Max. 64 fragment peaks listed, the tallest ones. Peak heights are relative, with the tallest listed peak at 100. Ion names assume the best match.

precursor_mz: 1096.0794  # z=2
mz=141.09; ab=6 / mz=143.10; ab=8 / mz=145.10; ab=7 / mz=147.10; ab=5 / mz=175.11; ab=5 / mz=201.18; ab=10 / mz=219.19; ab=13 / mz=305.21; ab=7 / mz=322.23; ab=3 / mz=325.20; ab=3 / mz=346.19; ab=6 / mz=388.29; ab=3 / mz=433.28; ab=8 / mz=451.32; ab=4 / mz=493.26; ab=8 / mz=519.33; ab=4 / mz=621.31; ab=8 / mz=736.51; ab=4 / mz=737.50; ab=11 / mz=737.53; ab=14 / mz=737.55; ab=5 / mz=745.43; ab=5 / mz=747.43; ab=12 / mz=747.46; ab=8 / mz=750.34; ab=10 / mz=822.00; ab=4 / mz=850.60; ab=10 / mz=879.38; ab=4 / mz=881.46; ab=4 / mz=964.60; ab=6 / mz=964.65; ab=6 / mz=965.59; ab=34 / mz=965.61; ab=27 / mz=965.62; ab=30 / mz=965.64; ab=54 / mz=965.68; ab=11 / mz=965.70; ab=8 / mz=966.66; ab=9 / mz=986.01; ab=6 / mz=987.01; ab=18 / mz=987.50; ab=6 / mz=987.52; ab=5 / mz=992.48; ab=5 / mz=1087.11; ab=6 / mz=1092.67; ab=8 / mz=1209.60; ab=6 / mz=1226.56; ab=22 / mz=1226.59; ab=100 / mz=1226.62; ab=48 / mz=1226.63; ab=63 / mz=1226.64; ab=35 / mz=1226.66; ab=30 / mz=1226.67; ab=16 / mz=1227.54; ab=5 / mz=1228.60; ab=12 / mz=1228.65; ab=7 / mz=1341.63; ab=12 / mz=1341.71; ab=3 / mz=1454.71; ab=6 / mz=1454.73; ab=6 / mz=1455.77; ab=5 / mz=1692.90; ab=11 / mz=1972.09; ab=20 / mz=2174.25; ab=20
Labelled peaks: y4 = 346.19; y5 = 493.26; y6 = 621.31; y7 = 750.34; y9 = 992.48; y11 = 1226.59; y12 = 1341.63; y13 = 1454.71; b1 = 737.50; b2 = 850.60; b3 = 965.62; prec-18^2 = 1087.11; tag ion = 305.21
Proposed peptide: (+304.21)-K(+304.21)LDPHIEEQFGGGR, near certain, 99%
Molecular formula: C83[13C]14H155N27[15N]2O28; Bonds covered: 8 of 13; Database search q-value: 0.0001; Measured neutral mass: 2190.144 Da; Order taken from the database: P4-H5, I6-E7, G11-R14

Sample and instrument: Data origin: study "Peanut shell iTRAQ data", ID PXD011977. The sample material stems from Arachis hypogaea. Sample conditions: run type: fraction series; material: shell; extract: high-pH reversed-phase peptide fraction; itraq channels: mixed treatment conditions. The peptides come from proteins digested with trypsin. The measurements were made on TripleTOF 5600.